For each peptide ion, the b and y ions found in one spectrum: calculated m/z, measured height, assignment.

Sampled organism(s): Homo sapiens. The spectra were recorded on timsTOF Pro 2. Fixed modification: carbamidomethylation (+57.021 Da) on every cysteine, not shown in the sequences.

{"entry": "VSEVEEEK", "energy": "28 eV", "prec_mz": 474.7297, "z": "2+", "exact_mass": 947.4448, "peakList": [[276.155, 30, "y2"], [316.150, 29, "b3"], [405.198, 14, "y3"], [415.219, 13, "b4"], [534.241, 72, "y4"], [633.309, 36, "y5"], [673.304, 14, "b6"], [762.352, 30, "y6"], [849.384, 100, "y7"]]}

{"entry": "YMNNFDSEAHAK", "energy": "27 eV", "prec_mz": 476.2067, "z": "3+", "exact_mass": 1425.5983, "peakList": [[295.111, 76, "b2"], [355.209, 78, "y3"], [379.177, 100, "y7^2"], [409.154, 54, "b3"], [426.246, 19, "y4"], [523.197, 74, "b4"], [555.289, 87, "y5"], [566.755, 96, "y10^2"], [642.321, 24, "y6"], [757.348, 85, "y7"]]}

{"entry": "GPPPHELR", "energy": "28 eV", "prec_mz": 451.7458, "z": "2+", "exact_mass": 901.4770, "peakList": [[252.134, 11, "b3"], [288.203, 18, "y2"], [417.246, 22, "y3"], [554.305, 6, "y4"], [615.289, 18, "b6"], [651.357, 25, "y5"], [748.410, 100, "y6"]]}

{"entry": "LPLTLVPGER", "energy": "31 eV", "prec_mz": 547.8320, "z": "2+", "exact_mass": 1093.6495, "peakList": [[458.236, 16, "y4"], [557.304, 100, "y5"], [670.388, 74, "y6"], [771.436, 82, "y7"], [884.520, 39, "y8"]]}

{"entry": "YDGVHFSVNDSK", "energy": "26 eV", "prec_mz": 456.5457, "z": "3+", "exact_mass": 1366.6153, "peakList": [[463.215, 33, "y4"], [467.225, 100, "y8^2"], [562.283, 17, "y5"], [572.246, 62, "b5"], [602.783, 71, "y11^2"], [796.384, 33, "y7"]]}

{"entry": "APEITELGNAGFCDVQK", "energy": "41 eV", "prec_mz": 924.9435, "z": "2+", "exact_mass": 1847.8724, "peakList": [[374.240, 13, "y3"], [489.267, 24, "y4"], [924.424, 53, "y8"], [925.463, 100, "b9"], [1095.489, 21, "y10"]]}

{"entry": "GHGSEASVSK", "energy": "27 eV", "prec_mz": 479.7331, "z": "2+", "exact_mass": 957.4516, "peakList": [[234.145, 51, "y2"], [252.109, 100, "b3"], [333.213, 29, "y3"], [339.141, 71, "b4"], [420.245, 55, "y4"], [468.184, 33, "b5"], [491.282, 77, "y5"], [539.221, 67, "b6"], [626.253, 69, "b7"], [707.357, 57, "y7"], [725.321, 56, "b8"], [764.378, 65, "y8"], [812.353, 17, "b9"]]}

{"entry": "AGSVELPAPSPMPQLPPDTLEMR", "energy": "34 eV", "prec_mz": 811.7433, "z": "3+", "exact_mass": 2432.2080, "peakList": [[435.202, 32, "y3"], [479.737, 85, "y8^2"], [557.293, 100, "b6"], [648.834, 37, "y11^2"], [649.334, 90, "y5"], [714.355, 24, "y12^2"], [725.383, 50, "b8"], [762.881, 54, "y13^2"], [854.923, 13, "y15^2"], [861.413, 26, "y7"], [909.468, 68, "b10"], [938.968, 51, "y17^2"], [958.466, 13, "y8"], [995.510, 54, "y18^2"], [1071.550, 30, "y9"]]}

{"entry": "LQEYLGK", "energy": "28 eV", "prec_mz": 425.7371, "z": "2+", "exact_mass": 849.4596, "peakList": [[204.134, 18, "y2"], [242.150, 25, "b2"], [317.218, 74, "y3"], [371.193, 30, "b3"], [480.282, 70, "y4"], [534.256, 19, "b4"], [609.324, 100, "y5"], [704.361, 11, "b6"], [737.383, 53, "y6"]]}

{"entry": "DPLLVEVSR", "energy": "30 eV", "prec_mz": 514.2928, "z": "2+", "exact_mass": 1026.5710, "peakList": [[213.087, 30, "b2"], [326.171, 76, "b3"], [361.219, 19, "y3"], [439.255, 24, "b4"], [490.262, 47, "y4"], [538.324, 6, "b5"], [589.330, 100, "y5"], [702.414, 90, "y6"], [815.499, 21, "y7"], [912.551, 25, "y8"]]}

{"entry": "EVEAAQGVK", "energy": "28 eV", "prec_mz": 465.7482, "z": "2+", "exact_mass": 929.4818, "peakList": [[229.118, 19, "b2"], [303.203, 39, "y3"], [429.198, 19, "b4"], [431.261, 54, "y4"], [502.298, 29, "y5"], [573.336, 74, "y6"], [702.378, 100, "y7"], [801.446, 8, "y8"]]}

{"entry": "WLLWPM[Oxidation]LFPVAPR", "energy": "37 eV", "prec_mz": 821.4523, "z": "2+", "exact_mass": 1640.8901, "peakList": [[272.172, 46, "y2"], [300.171, 52, "b2"], [343.209, 50, "y3"], [413.255, 90, "b3"], [539.330, 22, "y5"], [599.334, 46, "b4"], [686.398, 88, "y6"], [946.518, 24, "y8"], [1043.571, 100, "y9"]]}

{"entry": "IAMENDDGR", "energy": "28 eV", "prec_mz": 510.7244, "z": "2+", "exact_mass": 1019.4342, "peakList": [[232.140, 22, "y2"], [316.169, 16, "b3"], [347.167, 22, "y3"], [445.212, 25, "b4"], [462.194, 24, "y4"], [576.237, 80, "y5"], [705.280, 85, "y6"], [836.320, 100, "y7"], [907.357, 36, "y8"]]}

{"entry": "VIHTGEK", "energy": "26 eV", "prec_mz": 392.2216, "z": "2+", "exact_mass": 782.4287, "peakList": [[333.177, 48, "y3"], [350.219, 39, "b3"], [434.225, 100, "y4"], [451.266, 9, "b4"], [508.288, 42, "b5"], [571.283, 83, "y5"], [637.330, 23, "b6"], [684.367, 23, "y6"]]}